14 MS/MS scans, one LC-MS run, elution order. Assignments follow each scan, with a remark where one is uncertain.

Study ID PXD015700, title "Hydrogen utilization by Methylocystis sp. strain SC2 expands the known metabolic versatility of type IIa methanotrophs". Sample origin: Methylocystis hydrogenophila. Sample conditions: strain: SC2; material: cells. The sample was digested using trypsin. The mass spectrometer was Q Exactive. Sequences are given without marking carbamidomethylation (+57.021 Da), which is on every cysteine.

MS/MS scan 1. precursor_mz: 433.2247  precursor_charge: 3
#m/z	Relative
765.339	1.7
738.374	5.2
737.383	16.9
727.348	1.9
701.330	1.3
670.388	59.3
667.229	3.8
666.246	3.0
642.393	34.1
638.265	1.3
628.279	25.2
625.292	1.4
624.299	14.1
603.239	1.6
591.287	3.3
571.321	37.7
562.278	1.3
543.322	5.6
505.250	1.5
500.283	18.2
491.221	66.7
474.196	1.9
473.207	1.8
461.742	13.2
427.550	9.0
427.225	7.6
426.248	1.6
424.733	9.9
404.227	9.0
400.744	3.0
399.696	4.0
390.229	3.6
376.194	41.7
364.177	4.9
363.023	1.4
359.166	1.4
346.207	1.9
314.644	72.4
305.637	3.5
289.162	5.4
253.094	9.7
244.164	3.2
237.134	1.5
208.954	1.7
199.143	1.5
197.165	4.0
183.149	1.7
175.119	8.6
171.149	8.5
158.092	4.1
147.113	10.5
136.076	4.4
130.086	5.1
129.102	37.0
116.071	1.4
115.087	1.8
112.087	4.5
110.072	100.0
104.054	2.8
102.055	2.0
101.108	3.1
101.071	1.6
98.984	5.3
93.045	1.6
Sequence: not identified

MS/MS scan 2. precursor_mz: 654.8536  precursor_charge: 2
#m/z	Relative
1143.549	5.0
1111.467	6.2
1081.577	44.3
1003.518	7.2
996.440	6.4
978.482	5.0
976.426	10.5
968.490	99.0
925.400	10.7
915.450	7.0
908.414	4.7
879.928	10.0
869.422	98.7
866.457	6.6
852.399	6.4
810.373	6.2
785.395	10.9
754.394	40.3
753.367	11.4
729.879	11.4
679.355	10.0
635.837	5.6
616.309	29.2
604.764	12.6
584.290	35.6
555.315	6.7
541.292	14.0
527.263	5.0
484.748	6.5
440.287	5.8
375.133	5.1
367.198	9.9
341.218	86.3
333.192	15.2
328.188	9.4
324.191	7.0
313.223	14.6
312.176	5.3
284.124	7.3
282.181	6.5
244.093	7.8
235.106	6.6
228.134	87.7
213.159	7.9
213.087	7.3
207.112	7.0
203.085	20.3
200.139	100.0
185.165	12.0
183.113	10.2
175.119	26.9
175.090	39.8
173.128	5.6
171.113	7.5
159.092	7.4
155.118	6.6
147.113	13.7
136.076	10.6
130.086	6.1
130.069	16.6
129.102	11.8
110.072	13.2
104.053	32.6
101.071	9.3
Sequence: none found

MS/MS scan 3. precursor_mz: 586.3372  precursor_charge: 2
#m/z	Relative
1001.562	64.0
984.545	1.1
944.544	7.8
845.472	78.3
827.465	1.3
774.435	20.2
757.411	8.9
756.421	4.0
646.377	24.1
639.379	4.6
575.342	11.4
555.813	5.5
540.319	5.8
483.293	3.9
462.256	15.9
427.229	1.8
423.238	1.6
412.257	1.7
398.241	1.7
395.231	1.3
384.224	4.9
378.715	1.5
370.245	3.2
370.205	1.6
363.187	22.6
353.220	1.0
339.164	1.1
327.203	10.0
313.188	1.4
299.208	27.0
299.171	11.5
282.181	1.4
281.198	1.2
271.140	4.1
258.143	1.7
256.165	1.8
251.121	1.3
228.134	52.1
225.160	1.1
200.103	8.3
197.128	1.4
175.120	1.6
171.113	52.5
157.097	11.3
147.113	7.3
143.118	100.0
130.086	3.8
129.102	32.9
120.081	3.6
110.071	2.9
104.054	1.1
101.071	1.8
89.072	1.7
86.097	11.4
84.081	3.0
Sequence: unknown

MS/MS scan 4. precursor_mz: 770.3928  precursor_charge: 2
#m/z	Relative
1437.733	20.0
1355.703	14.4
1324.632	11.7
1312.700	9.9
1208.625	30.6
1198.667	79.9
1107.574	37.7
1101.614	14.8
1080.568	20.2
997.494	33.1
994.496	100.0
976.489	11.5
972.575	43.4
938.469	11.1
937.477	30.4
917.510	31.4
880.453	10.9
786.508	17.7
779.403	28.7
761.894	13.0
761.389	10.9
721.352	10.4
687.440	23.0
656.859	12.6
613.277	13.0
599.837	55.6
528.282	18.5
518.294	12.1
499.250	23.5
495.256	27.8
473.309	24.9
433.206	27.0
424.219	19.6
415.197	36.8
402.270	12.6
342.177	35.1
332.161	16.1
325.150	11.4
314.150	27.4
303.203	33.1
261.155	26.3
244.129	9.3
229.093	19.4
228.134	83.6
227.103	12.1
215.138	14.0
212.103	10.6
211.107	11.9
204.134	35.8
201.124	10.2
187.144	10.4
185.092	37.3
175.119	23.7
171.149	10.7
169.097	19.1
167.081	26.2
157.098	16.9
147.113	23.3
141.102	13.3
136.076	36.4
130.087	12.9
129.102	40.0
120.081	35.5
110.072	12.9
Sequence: PSFTLGGTGGGIAYNK [very strong, 99%]
Formula: C69H106N18O22; Theoretical neutral mass: 1538.7729 Da; Backbone bonds with an ion: 11 of 15
Fragment ions: y1 147.113, y2 261.155, y3 424.219, y4 495.256, y8 779.403, y9 880.453, y10 937.477, y11 994.496, y12 1107.574, y13 1208.625, y14 1355.703, b2 185.092, b3 332.161, b4 433.206, b8 761.389, y1-H2O 129.102, y1-NH3 130.087, y2-NH3 244.129, y11-H2O 976.489, b2-H2O 167.081, b3-H2O 314.150, b4-H2O 415.197, b5-H2O 528.282, a2 157.098, internal-TL-CO 187.144, internal-TL 215.138, internal-LGG 228.134, F immonium 120.081, Y immonium 136.076

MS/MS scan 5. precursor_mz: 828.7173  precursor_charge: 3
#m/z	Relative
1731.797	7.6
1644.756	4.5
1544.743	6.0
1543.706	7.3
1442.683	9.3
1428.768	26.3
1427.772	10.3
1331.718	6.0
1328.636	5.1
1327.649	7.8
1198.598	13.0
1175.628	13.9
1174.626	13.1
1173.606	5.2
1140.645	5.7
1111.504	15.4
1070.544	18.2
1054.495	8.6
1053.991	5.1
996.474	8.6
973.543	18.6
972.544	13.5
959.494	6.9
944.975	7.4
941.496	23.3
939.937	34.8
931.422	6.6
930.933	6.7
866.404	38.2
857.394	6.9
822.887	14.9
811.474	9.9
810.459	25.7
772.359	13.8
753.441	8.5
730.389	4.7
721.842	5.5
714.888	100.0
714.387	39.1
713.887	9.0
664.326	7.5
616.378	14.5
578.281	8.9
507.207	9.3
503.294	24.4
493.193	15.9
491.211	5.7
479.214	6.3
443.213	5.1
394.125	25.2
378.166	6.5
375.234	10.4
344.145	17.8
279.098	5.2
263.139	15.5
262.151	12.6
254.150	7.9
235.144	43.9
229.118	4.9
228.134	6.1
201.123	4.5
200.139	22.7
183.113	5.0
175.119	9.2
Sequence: unknown

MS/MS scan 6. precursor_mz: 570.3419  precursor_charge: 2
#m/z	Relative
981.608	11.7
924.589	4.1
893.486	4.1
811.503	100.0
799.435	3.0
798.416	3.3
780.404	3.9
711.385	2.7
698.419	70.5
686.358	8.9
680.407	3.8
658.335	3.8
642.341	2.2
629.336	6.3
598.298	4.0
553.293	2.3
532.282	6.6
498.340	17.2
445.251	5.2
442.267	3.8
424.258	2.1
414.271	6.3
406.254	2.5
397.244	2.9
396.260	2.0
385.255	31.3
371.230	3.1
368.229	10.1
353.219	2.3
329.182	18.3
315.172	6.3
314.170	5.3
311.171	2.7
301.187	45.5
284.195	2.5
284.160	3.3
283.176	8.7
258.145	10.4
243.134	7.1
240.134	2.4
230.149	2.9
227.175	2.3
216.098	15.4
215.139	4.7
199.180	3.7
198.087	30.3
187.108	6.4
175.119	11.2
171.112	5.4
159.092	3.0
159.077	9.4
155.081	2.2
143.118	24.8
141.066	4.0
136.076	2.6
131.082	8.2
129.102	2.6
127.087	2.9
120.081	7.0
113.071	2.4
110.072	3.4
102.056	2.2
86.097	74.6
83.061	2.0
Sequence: unassigned

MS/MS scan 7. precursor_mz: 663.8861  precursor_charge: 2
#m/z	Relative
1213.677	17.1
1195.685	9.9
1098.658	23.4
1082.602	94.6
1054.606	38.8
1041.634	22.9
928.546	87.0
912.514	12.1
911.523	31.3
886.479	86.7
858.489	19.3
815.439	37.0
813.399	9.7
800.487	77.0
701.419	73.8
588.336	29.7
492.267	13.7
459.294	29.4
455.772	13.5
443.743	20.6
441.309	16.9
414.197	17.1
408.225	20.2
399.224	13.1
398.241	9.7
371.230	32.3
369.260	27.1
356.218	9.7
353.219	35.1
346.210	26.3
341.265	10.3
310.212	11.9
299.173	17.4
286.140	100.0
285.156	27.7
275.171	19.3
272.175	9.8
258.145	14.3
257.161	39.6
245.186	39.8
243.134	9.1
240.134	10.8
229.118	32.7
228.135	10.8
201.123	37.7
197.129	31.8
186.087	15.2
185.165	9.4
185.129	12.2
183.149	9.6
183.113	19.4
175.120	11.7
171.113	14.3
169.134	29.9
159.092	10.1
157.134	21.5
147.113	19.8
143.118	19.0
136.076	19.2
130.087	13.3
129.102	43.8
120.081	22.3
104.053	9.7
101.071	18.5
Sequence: LDGLQVLE(me)VAQK [weak, 50%]
Fragment ions: y1 147.113, y2 275.171, y3 346.210, y5 588.336, y6 701.419, y7 800.487, y8 928.546, y9 1041.634, y10 1098.658, y11 1213.677, b2 229.118, b3 286.140, b4 399.224, y1-H2O 129.102, y1-NH3 130.087, y2-H2O 257.161, y8-NH3 911.523, y8-H2O^2 455.772, a2 201.123, a3 258.145, a4 371.230, internal-GLQ 299.173, internal-VLE(me) 356.218, internal-GLQV 398.241, internal-DGLQ 414.197, Q immonium 101.071

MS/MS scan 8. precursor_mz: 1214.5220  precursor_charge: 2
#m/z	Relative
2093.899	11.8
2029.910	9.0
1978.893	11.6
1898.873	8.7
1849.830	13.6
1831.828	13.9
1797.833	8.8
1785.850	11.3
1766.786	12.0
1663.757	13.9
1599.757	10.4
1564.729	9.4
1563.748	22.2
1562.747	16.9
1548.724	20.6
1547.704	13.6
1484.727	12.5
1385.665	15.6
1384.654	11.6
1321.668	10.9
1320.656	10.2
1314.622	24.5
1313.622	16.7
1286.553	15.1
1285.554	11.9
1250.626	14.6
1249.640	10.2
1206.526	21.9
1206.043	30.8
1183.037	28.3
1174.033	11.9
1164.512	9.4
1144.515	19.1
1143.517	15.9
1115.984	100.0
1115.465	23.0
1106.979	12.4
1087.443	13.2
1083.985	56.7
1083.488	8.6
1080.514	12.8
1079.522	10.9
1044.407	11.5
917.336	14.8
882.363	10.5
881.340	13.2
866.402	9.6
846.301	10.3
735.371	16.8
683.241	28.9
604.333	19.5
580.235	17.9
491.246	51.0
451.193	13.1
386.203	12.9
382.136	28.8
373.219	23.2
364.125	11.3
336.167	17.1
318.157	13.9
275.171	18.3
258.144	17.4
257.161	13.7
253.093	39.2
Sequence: TPHDEWDYAGINFM(ox)MLSEQK [strong, 90%]
Formula: C107H154N26O35S2; Theoretical neutral mass: 2427.0511 Da; Backbone bonds with an ion: 11 of 19
Fragment ions: y2 275.171, y4 491.246, y5 604.333, y6 735.371, y9 1143.517, y11 1313.622, y12 1384.654, b3 336.167, b4 451.193, b5 580.235, b7 881.340, b8 1044.407, b11 1285.554, y2-H2O 257.161, y2-NH3 258.144, y3-H2O 386.203, y9-CH4SO 1079.522, y12-CH4SO 1320.656, y18-NH3^2 1106.979, b3-H2O 318.157, internal-HDE-H2O 364.125, internal-HDE 382.136, y9 13C 1144.515, b11 13C 1286.553, y11 13C 1314.622, y12-CH4SO 13C 1321.668, y12 13C 1385.665

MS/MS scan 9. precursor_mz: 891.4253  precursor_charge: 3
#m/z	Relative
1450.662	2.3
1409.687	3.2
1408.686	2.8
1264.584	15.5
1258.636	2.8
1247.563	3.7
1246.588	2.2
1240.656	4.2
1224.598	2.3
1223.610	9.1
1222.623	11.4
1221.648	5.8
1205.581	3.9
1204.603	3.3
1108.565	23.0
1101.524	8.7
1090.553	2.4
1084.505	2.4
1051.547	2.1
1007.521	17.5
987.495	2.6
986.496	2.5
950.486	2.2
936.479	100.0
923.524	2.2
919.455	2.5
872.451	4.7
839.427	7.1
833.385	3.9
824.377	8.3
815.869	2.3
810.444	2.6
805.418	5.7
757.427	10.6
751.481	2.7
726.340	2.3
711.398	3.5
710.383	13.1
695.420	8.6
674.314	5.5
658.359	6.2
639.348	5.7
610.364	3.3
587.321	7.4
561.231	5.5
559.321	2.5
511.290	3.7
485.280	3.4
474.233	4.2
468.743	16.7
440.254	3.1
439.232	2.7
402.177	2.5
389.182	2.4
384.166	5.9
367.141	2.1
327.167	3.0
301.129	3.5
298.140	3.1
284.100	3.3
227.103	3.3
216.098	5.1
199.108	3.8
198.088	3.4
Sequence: not identified

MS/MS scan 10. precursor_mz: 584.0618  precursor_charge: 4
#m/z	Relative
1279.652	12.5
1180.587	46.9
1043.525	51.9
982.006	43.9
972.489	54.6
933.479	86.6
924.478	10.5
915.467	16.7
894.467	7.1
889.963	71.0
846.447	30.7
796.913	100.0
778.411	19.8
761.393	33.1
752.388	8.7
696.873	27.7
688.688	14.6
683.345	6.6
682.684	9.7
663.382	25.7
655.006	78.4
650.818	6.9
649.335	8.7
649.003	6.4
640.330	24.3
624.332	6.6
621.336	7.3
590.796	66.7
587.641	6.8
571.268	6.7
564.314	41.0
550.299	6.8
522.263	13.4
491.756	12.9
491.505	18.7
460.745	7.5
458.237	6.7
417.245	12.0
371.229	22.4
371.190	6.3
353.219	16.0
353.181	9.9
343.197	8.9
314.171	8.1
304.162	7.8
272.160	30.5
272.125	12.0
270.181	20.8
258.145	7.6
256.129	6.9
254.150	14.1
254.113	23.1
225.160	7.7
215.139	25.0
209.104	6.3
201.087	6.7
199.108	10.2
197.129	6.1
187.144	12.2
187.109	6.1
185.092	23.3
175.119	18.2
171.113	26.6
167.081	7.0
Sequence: VGLTPSSVAELAHAGHE(me)VFIER [moderate, 80%]
Fragment ions: y1 175.119, y2 304.162, y3 417.245, y4 564.314, y5 663.382, y11 1279.652, y11^2 640.330, y12^2 696.873, y13^2 761.393, y14^2 796.913, y15^2 846.447, y16^2 889.963, y17^2 933.479, y18^2 982.006, y18^3 655.006, y19^3 688.688, b3 270.181, b4 371.229, y8-H2O^2 491.756, y13-H2O^2 752.388, y17-H2O^2 924.478, b4-H2O 353.219, b7-H2O 624.332, precursor^3 778.411, internal-PS-H2O 167.081, internal-GL 171.113, internal-PS 185.092, internal-SV 187.109, internal-LT-CO 187.144, internal-LT-H2O 197.129, internal-TP 199.108, internal-AE 201.087, internal-AH 209.104, internal-LT 215.139, internal-PSS-H2O 254.113, internal-GLT-H2O 254.150, internal-SVA 258.145, internal-PSS 272.125, internal-GLT 272.160, internal-AEL 314.171, internal-PSSV 371.190, internal-PSSVAE 571.268

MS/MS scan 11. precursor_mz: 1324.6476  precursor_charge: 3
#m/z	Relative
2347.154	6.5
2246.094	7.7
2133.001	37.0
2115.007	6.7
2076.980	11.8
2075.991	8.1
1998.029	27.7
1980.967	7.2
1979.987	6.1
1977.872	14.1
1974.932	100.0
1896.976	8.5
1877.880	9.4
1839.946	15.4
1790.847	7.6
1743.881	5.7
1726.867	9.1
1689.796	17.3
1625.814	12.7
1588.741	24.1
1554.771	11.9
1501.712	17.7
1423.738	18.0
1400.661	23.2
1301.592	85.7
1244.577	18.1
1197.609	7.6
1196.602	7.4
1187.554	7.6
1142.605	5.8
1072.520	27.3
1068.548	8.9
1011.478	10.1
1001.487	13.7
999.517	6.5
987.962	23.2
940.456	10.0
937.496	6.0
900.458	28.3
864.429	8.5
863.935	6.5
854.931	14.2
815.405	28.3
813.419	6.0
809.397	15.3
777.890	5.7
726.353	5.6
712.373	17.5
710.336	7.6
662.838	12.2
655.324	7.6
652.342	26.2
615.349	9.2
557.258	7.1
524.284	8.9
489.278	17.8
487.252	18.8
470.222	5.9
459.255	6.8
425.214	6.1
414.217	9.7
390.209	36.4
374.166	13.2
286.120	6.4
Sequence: STGQIKPGMAAQQVM(ox)T(-h2o)VLGTPSTTSTVGGDAWYYVSQR [moderate, 65%] or STGQIKP(ox)GMAAQQVMT(-h2o)VLGTPSTTSTVGGDAWYYVSQR [very weak, 15%]
Fragment ions for the first candidate: y3 390.209, y4 489.278, y5 652.342, y6 815.405, y7 1001.487, y8 1072.520, y9 1187.554, y10 1244.577, y11 1301.592, y12 1400.661, y13 1501.712, y14 1588.741, y15 1689.796, y16 1790.847, y17 1877.880, y18 1974.932, y18^2 987.962, y19 2075.991, y20 2133.001, y21 2246.094, b4 374.166, b5 487.252, b6 615.349, b9 900.458, b17 1726.867, b17^2 863.935, b18 1839.946, b19 1896.976, b20 1998.029, b20^2 999.517, y20-H2O 2115.007, b5-NH3 470.222, b17-H2O^2 854.931, b20-H2O 1979.987, b20-NH3 1980.967, a5 459.255, internal-KPGM 414.217, y19 13C 2076.980

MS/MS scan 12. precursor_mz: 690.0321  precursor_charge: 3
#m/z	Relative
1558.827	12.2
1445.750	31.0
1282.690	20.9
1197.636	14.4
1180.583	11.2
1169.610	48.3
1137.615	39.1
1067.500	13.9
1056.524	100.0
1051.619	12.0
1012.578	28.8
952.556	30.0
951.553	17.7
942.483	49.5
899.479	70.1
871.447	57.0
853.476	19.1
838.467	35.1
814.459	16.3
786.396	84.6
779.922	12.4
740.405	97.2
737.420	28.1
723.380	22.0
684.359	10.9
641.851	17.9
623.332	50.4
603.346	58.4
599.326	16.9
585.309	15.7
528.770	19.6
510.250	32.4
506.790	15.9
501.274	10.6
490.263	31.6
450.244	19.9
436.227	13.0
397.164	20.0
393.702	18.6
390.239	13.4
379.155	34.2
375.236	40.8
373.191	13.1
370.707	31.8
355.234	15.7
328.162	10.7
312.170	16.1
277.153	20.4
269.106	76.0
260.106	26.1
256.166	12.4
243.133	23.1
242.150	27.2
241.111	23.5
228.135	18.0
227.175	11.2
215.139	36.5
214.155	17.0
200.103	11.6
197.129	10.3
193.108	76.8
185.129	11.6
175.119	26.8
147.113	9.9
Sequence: no confident match

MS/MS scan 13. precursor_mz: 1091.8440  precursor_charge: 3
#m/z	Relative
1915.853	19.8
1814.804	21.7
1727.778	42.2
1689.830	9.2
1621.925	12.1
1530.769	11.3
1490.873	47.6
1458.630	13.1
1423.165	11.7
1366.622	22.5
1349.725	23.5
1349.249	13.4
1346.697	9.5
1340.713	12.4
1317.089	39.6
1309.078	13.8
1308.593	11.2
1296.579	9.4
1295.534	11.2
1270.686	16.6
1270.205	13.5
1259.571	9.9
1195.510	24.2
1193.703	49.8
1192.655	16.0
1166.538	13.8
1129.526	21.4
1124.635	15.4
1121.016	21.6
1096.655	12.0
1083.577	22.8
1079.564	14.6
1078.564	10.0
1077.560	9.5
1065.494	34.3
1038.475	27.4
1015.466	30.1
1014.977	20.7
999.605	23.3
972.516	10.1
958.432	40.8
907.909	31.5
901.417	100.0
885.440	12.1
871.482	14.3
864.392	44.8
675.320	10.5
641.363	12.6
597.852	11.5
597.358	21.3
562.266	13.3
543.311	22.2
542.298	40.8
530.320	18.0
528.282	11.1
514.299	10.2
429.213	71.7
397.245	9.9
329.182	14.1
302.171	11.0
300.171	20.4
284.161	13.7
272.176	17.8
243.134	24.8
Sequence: no reliable match

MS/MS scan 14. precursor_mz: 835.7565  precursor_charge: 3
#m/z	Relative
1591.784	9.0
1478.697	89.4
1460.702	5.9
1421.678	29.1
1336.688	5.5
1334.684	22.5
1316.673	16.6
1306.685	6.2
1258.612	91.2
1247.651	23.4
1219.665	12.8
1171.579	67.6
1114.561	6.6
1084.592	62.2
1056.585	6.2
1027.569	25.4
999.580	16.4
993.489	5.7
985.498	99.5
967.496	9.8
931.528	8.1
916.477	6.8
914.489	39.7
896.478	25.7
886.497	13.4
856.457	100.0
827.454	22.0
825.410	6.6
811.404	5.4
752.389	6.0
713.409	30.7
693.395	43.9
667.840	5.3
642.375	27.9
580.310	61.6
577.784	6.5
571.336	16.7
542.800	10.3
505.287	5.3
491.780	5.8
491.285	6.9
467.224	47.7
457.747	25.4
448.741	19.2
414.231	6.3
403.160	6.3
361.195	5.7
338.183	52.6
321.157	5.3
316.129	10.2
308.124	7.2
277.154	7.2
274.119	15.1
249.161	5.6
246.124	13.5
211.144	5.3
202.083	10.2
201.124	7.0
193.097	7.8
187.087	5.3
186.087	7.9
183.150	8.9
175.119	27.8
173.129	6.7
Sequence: no peptide assigned